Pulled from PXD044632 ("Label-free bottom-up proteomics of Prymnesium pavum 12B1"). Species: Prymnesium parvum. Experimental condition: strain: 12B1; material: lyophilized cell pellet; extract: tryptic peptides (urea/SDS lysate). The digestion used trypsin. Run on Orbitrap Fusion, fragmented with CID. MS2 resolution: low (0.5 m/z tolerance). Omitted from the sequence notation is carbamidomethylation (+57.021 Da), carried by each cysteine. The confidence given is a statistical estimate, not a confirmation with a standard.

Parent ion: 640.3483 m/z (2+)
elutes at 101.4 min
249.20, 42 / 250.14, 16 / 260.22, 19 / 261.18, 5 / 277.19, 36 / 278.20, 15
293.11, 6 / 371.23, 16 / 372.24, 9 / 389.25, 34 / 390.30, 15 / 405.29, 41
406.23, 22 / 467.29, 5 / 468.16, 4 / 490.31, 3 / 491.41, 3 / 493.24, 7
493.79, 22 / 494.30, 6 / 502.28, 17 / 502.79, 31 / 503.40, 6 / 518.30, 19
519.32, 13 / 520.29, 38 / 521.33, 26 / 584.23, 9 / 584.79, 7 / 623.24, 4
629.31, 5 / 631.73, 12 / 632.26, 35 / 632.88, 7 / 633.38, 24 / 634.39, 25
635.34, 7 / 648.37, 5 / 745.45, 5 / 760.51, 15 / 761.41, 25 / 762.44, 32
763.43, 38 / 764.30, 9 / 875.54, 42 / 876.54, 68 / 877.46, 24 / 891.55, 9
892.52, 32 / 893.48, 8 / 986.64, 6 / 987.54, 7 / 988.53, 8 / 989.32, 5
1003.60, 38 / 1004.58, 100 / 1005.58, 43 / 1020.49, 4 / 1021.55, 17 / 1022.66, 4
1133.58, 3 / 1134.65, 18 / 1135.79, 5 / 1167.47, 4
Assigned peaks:
y2+	260.22
y3+	389.25
y4+	520.29
y5+	633.38
y6+	762.44
y7+	875.54
y8+	1003.60
b2+	277.19
b3+	405.29
b4+	518.30
b6+	760.51
b7+	891.55
b8+	1020.49
b9+	1133.58
y3-H2O+	371.23
y6-NH3+	745.45
y8-NH3+	986.64
b5-H2O+	629.31
a2+	249.20
a4+	490.31
y4-H2O+ or y8++	502.28
Candidate: LYQLELMELK
Certainty: confident
Modified residues: none | Molecular formula: C59H98N12O17S | Precursor mass error: -5.7 ppm | Cleavages seen: 8 of 9 | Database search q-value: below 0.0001 | Protein match: Chloroplast light harvesting protein (AB1Y20_023209, A0AB34JGA7) | Position in protein: 161-170 | Neutral mass: 1278.682 Da